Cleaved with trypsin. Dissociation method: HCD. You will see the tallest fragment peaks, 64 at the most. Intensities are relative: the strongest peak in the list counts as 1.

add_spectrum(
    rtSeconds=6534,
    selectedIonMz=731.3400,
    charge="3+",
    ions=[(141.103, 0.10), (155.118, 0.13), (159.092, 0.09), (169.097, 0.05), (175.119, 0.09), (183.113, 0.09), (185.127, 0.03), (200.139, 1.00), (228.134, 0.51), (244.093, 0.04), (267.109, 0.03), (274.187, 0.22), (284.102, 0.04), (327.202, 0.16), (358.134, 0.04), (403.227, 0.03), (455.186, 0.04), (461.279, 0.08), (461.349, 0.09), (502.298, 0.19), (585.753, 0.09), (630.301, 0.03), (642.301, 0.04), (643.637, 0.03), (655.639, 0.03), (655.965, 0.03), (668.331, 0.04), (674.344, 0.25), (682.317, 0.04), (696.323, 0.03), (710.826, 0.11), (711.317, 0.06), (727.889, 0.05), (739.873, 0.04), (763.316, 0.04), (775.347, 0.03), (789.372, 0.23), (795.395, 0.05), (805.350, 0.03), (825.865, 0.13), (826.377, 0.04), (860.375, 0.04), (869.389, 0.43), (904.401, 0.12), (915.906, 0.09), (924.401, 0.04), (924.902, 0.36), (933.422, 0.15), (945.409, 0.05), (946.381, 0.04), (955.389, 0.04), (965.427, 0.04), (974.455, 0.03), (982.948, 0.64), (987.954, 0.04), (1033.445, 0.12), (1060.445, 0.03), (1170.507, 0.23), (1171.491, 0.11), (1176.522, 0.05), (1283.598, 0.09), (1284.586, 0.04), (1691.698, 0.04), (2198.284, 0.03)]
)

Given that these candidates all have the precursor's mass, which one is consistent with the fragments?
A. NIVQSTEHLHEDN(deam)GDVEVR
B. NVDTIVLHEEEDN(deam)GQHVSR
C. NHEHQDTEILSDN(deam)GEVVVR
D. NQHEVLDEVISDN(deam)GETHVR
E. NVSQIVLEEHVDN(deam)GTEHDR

A (NIVQSTEHLHEDN(deam)GDVEVR). Matched b and y ions stand at 20 for A, 2 for B, 2 for C, 3 for D and 3 for E.

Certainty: fairly high
Peak assignments:
175.119	y1
200.139	a2
228.134	b2
267.109	int(EH)
274.187	y2
327.202	b3
403.227	y3
455.186	int(STEH)
502.298	y4
585.753	y10 2+
642.301	y11 2+
655.639	y17 3+
674.344	y6
710.826	y12 2+
775.347	y13 2+
789.372	y7
825.865	y14 2+
860.375	y15-H2O 2+
869.389	y15 2+
904.401	y8
924.401	y16-H2O 2+
924.902	y16-NH3 2+
933.422	y16 2+
982.948	y17 2+
1033.445	y9
1170.507	y10
1283.598	y11